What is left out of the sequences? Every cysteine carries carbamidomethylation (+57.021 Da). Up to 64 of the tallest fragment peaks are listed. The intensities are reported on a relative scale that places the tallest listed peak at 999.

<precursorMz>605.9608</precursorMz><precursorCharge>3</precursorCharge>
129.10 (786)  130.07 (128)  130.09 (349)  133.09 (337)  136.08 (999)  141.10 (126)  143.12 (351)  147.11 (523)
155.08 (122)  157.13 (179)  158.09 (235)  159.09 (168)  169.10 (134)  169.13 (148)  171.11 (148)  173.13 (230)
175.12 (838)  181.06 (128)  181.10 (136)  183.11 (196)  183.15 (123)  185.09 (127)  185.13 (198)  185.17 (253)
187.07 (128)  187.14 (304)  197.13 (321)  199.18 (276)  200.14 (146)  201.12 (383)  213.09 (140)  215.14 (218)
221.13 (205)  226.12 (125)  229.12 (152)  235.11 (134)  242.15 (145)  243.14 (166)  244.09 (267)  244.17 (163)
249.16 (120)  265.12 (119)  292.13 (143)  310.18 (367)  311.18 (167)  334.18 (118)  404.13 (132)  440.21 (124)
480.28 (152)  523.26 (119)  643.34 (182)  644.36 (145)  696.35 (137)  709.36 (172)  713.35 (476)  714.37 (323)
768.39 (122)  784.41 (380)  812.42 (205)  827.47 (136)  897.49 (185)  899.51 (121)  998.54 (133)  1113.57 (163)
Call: ICDQWDTLGNLTHSR [0.90]
Modified residues: only the fixed ones; Intensity explained: 14%; Backbone bonds with an ion: 5 of 14; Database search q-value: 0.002; Protein match: Actinin alpha 4 (ACTN4, A0A286XH11); Observed mass: 1814.861 Da
Fragment assignments:
158.09 y1-NH3
159.09 W immonium
175.12 y1
784.41 y7
897.49 y8
998.54 y9
1113.57 y10

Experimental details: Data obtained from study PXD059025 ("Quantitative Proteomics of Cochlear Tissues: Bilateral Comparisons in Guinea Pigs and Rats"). The study covers Rattus norvegicus and Cavia porcellus. Experimental condition: run type: fraction series; material: cochlea (whole tissue); health: healthy; extract: SDS-PAGE in-gel trypsin digest; fraction: gel slice 3. The protein sample was treated with trypsin for digestion. Mass spectrometer Q Exactive, fragmentation HCD.